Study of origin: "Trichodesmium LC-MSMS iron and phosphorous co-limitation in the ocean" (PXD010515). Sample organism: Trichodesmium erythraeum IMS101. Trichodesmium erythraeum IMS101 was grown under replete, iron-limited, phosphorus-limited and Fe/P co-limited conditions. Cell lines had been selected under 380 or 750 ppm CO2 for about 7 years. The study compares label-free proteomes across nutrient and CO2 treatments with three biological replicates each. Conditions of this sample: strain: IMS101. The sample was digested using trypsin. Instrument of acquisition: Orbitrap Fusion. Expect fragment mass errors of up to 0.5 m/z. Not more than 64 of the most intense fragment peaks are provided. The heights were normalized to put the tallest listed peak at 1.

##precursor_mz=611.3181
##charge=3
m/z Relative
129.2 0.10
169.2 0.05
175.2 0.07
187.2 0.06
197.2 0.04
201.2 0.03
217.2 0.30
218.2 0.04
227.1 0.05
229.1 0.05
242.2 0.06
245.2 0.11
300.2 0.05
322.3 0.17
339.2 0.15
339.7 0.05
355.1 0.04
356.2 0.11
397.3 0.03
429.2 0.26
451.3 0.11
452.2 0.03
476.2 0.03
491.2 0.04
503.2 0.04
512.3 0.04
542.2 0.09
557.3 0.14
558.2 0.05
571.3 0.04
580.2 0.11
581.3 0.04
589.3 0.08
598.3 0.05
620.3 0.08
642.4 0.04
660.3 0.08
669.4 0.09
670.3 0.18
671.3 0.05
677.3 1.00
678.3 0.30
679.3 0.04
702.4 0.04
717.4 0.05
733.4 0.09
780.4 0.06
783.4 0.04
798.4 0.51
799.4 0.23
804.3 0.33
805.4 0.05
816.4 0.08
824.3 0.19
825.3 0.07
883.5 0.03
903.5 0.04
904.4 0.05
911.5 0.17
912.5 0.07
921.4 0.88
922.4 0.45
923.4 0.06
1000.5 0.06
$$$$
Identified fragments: b2 129.2, y1 175.2, b3 242.2, y2 322.3, y5^2 339.2, y3 451.3, y3+i 452.2, y4 580.2, b6 598.3, y5-NH3 660.3, b7 669.4, y5 677.3, y5+i 678.3, b8-H2O 780.4, b8 798.4, b8+i 799.4, y6 824.3, y6+i 825.3, y7-H2O 903.5, y7-NH3 904.4, b9 911.5, b9+i 912.5, y7 921.4, y7+i 922.4
Peptide: GALKPMAEIPFPEEFR, almost certain
Mods: none; Molecular formula: C85H130N20O23S; Calculated mass: 1830.9338 Da; Error: -0.7 ppm; Cleavages seen: 12 of 15; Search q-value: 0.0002; Protein: Glycogen debranching enzyme GlgX (Tery_5016, Q10UZ6); Protein positions: 56-71; Species: Trichodesmium erythraeum; Order not shown by the fragments: G1-A2, K4-M6